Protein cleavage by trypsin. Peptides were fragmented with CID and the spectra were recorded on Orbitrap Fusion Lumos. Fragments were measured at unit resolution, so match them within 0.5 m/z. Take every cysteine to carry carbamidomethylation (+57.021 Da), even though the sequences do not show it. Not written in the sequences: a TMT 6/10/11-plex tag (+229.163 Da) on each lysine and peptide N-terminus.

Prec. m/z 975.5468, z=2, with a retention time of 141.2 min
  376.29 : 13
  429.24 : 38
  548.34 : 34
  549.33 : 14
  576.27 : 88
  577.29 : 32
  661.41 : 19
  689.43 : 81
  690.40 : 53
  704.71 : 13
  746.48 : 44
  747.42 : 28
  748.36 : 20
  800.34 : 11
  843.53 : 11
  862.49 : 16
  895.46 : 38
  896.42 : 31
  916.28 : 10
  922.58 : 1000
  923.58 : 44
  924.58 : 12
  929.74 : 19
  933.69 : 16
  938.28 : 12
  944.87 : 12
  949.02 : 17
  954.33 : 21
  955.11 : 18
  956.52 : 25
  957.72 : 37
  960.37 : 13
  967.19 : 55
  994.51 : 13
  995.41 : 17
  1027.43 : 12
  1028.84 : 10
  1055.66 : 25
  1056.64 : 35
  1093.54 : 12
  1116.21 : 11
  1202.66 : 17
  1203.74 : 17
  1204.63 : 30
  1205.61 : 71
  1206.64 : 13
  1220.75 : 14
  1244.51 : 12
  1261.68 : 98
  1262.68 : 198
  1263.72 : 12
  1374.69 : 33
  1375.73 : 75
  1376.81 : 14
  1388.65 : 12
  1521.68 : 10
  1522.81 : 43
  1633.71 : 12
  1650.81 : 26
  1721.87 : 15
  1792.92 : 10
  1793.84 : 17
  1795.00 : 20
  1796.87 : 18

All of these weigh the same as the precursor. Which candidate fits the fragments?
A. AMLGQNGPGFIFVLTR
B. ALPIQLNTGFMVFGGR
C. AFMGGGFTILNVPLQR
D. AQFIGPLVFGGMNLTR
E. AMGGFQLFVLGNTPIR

Result: D, AQFIGPLVFGGMNLTR. b and y ions with a match: 5 for A, 0 for B, 0 for C, 15 for D and 0 for E.

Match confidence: 0.99
Fragment matches: [(429.24, "b2"), (548.34, "a3"), (576.27, "b3"), (577.29, "b3 isotope"), (689.43, "b4"), (746.48, "b5"), (895.46, "y8"), (956.52, "b7"), (1055.66, "b8"), (1202.66, "b9"), (1204.63, "y11"), (1261.68, "y12"), (1374.69, "y13")]